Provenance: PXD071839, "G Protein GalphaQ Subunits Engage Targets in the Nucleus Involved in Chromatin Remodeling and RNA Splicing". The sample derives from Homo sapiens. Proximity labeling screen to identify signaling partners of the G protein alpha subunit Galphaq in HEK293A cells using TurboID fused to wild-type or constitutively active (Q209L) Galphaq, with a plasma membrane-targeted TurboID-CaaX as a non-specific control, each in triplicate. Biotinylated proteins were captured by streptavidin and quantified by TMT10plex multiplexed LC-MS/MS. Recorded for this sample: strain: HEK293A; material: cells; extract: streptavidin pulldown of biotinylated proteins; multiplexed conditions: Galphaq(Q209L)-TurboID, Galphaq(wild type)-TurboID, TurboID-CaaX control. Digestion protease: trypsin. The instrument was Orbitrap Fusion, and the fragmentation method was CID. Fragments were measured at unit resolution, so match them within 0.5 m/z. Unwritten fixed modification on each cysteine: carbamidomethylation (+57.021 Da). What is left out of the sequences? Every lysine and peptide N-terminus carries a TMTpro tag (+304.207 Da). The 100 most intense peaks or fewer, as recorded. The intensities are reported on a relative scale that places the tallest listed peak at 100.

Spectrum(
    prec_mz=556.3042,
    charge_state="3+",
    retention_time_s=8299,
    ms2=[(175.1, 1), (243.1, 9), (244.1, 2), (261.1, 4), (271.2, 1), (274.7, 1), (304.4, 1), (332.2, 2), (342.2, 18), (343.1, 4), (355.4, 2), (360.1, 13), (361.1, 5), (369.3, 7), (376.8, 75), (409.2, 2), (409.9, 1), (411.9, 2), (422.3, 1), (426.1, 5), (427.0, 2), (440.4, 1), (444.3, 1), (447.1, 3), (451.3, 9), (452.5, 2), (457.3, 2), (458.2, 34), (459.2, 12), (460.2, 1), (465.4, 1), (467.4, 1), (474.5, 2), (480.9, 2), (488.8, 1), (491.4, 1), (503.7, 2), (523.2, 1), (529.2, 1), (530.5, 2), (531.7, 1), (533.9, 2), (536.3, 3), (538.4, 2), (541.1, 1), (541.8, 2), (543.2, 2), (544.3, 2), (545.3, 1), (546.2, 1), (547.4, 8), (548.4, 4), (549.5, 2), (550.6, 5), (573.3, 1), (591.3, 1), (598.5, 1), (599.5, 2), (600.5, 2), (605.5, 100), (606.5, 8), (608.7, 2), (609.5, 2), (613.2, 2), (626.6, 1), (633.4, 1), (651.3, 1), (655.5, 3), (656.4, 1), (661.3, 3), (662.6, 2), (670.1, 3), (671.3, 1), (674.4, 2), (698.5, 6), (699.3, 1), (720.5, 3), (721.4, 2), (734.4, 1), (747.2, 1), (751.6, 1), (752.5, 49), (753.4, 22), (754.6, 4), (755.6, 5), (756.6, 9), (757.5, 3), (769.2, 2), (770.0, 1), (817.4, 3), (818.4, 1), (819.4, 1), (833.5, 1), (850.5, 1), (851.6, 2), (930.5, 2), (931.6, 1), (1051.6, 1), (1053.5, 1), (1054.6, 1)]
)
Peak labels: y3 +WPR at 458.2; y6 +PFD at 817.4; b3 2+ +RFE at 369.3; b5 2+ +LP at 474.5; b7 2+ +FD at 605.5; b8 2+ +W at 698.5; y3 13C at 459.2; y6 13C at 818.4
Peptide: RFELPFDWPR [near certain, 99%]
PTMs: only the fixed ones; Theoretical neutral mass: 1665.8952 Da; Bond coverage: 5 of 9; Protein's organism: Homo sapiens; Precursor neutral mass: 1665.891 Da; Order taken from the database: R1-E3, F6-D7, P9-R10